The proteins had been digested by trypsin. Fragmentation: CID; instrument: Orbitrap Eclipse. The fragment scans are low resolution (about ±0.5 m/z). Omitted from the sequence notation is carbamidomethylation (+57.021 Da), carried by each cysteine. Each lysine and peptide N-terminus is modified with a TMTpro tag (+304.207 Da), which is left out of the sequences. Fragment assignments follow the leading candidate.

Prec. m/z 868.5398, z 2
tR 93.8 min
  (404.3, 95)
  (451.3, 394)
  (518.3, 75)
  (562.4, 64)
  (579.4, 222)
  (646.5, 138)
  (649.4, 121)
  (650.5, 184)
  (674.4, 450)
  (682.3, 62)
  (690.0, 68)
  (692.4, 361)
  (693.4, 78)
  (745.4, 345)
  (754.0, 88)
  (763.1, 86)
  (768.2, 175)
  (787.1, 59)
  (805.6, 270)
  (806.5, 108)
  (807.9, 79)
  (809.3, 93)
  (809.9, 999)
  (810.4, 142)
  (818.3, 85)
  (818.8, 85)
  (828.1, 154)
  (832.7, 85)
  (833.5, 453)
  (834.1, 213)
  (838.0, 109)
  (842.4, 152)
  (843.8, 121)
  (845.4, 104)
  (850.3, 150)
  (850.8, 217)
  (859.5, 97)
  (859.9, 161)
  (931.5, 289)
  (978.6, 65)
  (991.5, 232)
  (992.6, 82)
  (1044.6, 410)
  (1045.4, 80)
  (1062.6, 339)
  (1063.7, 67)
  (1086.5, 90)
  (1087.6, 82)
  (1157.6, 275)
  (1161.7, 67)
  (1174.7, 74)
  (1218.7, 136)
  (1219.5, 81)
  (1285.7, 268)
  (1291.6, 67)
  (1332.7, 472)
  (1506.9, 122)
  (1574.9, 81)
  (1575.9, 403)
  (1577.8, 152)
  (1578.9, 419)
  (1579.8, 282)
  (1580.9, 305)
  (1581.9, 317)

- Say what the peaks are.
  m/z 404.3: b1
m/z 451.3: y1
m/z 518.3: b2
m/z 562.4: y2-NH3
m/z 579.4: y2
m/z 674.4: b4
m/z 692.4: y3
m/z 693.4: y3 isotope
m/z 745.4: b5
m/z 805.6: y4
m/z 806.5: y4 isotope
m/z 859.5: precursor-H2O++
m/z 931.5: b6
m/z 991.5: y5
m/z 992.6: y5 isotope
m/z 1044.6: b7
m/z 1045.4: b7 isotope
m/z 1062.6: y6
m/z 1063.7: y6 isotope
m/z 1157.6: b8
m/z 1161.7: y7
m/z 1218.7: y8
m/z 1285.7: b9
m/z 1332.7: y9

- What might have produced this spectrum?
  VNGVAWLLQK [99%]

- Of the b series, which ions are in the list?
  b1, b2, b4, b5, b6, b7, b8 and b9.

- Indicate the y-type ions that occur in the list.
  y1, y2, y3, y4, y5, y6, y7, y8 and y9.